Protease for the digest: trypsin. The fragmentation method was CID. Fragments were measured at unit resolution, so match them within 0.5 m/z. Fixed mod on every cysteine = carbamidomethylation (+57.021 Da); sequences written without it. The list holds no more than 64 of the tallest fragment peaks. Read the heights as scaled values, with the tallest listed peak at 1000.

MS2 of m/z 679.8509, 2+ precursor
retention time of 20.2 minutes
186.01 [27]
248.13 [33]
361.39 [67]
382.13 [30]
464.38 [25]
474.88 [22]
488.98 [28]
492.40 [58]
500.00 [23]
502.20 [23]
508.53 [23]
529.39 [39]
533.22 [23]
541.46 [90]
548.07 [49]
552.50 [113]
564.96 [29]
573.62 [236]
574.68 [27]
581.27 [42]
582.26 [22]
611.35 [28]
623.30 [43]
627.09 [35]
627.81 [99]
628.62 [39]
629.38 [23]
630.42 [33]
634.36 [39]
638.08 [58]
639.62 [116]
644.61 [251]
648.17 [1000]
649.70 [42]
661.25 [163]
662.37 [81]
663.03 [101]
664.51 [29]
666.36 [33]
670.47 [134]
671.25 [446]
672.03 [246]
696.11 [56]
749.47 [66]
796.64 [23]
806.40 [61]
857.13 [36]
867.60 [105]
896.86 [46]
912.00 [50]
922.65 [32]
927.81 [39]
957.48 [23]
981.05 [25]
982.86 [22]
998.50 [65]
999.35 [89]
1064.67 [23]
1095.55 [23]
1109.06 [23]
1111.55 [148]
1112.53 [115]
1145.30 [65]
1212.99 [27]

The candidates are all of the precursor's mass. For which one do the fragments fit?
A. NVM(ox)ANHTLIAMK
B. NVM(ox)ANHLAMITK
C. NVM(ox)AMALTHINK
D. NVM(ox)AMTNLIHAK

Option B.

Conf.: 99%
Peaks accounted for: 248.13 is y2; 492.40 is y4; 464.38 is y8 2+; 573.62 is y10 2+; 867.60 is b8; 1111.55 is b10; 529.39 is b5-NH3; 666.36 is b6-NH3; 671.25 is precursor-H2O 2+; 1112.53 is b10 isotope